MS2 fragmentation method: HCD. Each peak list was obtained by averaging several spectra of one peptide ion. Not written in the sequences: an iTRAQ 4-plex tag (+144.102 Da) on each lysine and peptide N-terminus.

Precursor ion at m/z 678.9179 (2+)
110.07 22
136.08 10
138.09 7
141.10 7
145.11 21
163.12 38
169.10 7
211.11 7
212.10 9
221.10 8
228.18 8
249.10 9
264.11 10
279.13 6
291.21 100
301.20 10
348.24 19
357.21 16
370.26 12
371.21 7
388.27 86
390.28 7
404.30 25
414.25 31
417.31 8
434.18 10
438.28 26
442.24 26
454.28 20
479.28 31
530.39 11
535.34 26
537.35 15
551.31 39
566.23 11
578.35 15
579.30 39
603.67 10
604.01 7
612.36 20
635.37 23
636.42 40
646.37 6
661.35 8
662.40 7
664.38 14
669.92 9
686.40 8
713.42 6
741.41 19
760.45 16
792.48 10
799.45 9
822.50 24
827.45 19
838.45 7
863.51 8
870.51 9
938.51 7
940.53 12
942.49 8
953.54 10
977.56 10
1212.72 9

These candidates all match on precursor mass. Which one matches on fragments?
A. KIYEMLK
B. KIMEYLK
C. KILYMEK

It's A: KIYEMLK. Count of matched b and y ions: 10 for A, 7 for B and 6 for C.

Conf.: confident
Peaks accounted for:
* 291.21 = y(1)+
* 404.30 = y(2)+
* 535.34 = y(3)+
* 664.38 = y(4)+
* 827.45 = y(5)+
* 940.53 = y(6)+
* 417.31 = b(1)+
* 530.39 = b(2)+
* 822.50 = b(4)+
* 953.54 = b(5)+
* 646.37 = y(4)-H2O+
* 669.92 = parent-H2O++
* 136.08 = immonium Y
* 145.11 = tag ion